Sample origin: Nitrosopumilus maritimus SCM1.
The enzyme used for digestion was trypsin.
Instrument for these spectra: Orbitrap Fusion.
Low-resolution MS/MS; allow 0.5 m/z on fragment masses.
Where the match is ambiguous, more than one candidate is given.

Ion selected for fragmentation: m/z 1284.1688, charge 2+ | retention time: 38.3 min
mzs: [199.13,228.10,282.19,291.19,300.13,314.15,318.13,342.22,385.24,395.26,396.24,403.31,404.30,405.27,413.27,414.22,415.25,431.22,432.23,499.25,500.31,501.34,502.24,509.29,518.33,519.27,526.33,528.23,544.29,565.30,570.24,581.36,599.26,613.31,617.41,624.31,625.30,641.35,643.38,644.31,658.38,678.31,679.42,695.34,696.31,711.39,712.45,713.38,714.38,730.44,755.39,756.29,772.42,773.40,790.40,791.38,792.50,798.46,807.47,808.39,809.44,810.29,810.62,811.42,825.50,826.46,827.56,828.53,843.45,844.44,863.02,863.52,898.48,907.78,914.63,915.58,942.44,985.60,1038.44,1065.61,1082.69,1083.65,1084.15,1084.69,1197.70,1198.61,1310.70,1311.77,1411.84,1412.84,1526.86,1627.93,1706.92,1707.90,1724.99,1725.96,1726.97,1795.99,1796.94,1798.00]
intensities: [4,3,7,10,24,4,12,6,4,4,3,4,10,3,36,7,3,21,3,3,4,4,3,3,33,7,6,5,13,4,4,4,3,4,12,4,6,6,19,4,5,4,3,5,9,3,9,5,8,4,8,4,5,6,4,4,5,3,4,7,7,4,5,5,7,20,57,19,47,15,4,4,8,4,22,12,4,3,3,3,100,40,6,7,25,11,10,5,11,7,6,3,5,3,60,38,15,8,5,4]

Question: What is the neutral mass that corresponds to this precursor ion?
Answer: By the relation M = (m/z − 1.00728) × 2, M is 2566.323 Da.

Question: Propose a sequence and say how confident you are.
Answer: DTTIINNAPTDTLDPASPLVNLGSK
Certainty: confident

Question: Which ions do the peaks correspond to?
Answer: 199.13 b2-H2O; 291.19 y3; 300.13 b3-H2O; 318.13 b3; 403.31 a4; 404.30 y4; 405.27 y4 isotope; 413.27 b4-H2O; 431.22 b4; 432.23 b4 isotope; 500.31 y5-H2O; 518.33 y5; 519.27 y5 isotope; 526.33 b5-H2O; 544.29 b5; 617.41 y6; 641.35 b6-NH3; 658.38 b6; 712.45 y7-H2O; 730.44 y7; 755.39 b7-NH3; 756.29 b7-NH3 isotope; 772.42 b7; 825.50 b8-H2O; 826.46 b8-NH3; 827.56 y8; 828.53 y8 isotope; 843.45 b8; 844.44 b8 isotope; 863.02 y17++; 898.48 y18++; 914.63 y9; 915.58 y9 isotope; 985.60 y10; 1065.61 y11-NH3; 1082.69 y11; 1083.65 y11 isotope; 1197.70 y12; 1198.61 y12 isotope; 1310.70 y13; 1311.77 y13 isotope; 1411.84 y14; 1412.84 y14 isotope; 1526.86 y15; 1627.93 y16; 1706.92 y17-H2O; 1724.99 y17; 1725.96 y17 isotope; 1795.99 y18; 1796.94 y18 isotope

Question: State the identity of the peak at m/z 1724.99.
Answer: At m/z 1724.99: y17, corresponding to the last 17 residues (PTDTLDPASPLVNLGSK), charge 1+.

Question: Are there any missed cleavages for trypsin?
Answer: None present.